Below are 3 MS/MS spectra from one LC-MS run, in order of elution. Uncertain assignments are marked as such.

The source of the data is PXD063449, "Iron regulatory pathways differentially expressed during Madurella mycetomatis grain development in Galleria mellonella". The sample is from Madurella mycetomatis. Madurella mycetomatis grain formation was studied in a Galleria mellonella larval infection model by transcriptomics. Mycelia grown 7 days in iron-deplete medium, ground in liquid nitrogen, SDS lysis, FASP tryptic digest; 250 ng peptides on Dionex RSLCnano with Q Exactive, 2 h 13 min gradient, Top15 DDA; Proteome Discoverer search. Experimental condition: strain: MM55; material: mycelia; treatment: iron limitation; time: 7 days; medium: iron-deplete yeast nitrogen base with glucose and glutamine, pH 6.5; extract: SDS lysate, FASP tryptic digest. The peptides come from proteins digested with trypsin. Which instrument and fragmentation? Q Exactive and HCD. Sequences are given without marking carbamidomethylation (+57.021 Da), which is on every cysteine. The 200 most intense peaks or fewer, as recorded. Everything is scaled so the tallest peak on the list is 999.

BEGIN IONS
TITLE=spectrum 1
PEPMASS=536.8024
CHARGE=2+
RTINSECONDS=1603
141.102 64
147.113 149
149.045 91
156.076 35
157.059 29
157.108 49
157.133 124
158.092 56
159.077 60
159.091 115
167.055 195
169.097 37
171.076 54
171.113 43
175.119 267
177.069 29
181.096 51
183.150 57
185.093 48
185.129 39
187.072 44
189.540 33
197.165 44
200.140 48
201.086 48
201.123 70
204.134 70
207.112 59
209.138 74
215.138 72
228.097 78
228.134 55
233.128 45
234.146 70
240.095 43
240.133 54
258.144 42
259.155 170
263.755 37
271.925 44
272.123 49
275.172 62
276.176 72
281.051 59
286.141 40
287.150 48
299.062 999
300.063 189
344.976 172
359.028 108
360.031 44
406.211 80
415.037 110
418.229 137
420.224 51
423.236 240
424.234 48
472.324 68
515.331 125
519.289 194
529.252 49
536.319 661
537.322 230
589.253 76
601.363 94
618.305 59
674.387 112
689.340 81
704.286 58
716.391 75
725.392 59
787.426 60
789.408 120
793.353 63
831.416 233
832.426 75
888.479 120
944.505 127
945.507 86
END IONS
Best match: KIDDELLAR, probable, 90%
Mass error: -2.0 ppm
Explained intensity: 14%
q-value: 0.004
Fragment assignments:
m/z 175.119: y_1
m/z 472.324: y_4
m/z 601.363: y_5
m/z 716.391: y_6
m/z 831.416: y_7
m/z 944.505: y_8
m/z 157.108: y_1-H2O
m/z 158.092: y_1-NH3
m/z 832.426: y_7 isotope
m/z 945.507: y_8 isotope

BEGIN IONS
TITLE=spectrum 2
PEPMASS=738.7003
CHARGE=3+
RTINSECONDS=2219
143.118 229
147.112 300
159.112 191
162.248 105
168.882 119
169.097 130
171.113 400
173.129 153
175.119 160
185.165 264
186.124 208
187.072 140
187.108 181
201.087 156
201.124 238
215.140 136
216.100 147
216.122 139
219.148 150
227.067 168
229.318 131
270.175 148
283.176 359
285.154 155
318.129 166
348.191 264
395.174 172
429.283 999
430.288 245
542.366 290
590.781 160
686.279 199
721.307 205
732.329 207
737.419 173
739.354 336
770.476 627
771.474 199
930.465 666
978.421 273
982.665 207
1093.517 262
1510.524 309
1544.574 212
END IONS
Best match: VANSGDSQGDGEDLVVELPGKK, probable, 90%
Mass error: -0.9 ppm
Explained intensity: 36%
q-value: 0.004
Fragment assignments:
m/z 147.112: y_1
m/z 429.283: y_4
m/z 542.366: y_5
m/z 770.476: y_7
m/z 171.113: b_2
m/z 285.154: b_3
m/z 143.118: a_2
m/z 283.176: int PGK
m/z 430.288: y_4 isotope
m/z 771.474: y_7 isotope

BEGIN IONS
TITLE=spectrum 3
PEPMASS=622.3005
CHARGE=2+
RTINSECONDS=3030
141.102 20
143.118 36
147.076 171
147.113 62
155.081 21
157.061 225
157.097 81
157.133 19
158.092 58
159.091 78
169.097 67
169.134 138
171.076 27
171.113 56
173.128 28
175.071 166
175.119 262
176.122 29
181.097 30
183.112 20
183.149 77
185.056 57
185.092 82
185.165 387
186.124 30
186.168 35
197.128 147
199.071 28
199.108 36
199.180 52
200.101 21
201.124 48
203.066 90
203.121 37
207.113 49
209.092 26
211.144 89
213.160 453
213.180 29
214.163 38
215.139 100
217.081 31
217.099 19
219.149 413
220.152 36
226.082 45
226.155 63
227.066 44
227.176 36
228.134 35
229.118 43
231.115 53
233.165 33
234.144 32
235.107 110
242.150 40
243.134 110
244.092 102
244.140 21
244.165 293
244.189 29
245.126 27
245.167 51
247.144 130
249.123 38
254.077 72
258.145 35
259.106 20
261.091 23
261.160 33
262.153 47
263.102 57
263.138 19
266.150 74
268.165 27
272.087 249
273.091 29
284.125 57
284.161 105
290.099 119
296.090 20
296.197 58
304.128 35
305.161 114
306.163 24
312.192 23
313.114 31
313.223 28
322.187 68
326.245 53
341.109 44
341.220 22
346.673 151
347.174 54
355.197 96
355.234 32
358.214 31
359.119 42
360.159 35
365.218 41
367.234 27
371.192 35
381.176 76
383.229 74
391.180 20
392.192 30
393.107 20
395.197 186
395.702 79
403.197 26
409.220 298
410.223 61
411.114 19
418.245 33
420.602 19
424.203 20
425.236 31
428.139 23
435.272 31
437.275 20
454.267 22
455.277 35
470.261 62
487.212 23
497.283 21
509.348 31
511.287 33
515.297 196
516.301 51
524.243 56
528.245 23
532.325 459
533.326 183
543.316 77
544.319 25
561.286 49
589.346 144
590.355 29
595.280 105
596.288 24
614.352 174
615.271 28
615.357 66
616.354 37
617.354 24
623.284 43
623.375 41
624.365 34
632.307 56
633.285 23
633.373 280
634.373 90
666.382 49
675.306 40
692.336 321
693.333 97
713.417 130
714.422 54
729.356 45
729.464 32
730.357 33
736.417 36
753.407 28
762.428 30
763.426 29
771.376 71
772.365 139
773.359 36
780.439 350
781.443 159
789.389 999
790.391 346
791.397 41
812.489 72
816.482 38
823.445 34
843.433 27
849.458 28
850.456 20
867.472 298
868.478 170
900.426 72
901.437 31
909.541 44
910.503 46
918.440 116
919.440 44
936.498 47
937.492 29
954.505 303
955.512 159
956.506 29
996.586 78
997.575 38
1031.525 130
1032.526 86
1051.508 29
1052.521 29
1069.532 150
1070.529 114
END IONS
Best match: LTPASSGDEGPGR, possible, 40%
Fragment assignments:
m/z 175.119: y_1
m/z 215.139: b_2
m/z 312.192: b_3
m/z 383.229: b_4
m/z 470.261: b_5
m/z 158.092: y_1-NH3
m/z 197.128: b_2-H2O
m/z 365.218: b_4-H2O
m/z 355.234: a_4
m/z 176.122: y_1 isotope
Likely interfering peptide: VLLEPPADFSR (2+), giving b_2 213.160, y_2 262.153, b_3 326.245, y_3 409.220, y_4 524.243, y_5 595.280, y_6 692.336, y_7 789.389